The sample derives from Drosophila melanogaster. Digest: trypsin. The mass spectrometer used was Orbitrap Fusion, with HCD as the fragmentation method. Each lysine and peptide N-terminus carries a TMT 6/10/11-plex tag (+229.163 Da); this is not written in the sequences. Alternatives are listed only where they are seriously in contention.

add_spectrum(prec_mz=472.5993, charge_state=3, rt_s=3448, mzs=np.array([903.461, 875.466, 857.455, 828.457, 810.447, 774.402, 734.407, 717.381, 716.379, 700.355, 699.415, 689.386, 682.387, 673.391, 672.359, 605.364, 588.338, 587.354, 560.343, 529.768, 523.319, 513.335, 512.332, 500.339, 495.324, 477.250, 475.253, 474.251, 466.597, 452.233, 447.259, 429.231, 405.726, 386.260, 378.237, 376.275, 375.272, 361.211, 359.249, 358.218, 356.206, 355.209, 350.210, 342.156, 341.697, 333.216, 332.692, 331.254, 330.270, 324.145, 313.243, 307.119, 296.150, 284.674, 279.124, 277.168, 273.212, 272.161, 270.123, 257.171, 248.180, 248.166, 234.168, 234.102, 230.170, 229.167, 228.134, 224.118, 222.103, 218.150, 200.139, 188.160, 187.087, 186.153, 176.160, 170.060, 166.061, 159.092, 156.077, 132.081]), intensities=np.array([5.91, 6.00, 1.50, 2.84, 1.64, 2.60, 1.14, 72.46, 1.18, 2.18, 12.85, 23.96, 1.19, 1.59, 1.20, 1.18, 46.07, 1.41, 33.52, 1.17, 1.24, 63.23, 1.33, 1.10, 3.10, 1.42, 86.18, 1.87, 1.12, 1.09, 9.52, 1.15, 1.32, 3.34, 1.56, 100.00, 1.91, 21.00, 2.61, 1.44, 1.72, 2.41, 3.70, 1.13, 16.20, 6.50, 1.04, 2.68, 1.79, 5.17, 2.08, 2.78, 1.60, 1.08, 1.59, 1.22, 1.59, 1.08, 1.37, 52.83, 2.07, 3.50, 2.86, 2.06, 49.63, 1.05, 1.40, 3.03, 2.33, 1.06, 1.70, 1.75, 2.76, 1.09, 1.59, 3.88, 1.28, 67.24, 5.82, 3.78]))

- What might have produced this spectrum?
  1. MNLEWHK (prob. 99%)

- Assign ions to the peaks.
  imm(W)	159.092
internal NL-CO	200.139
internal NL	228.134
whole tag	230.170
y2^2+	257.171
internal WH-CO	296.150
internal WH	324.145
a1	333.216
y3-NH3^2+	341.697
y3^2+	350.210
y1-NH3	359.249
b1	361.211
y1	376.275
y4-H2O^2+	405.726
a2	447.259
prec-H2O^3+	466.597
b2	475.253
y2-H2O	495.324
y2	513.335
a3	560.343
b3	588.338
y3-NH3	682.387
a4	689.386
y3	699.415
b4-NH3	700.355
b4	717.381
y4-H2O	810.447
y4	828.457
a5	875.466
b5	903.461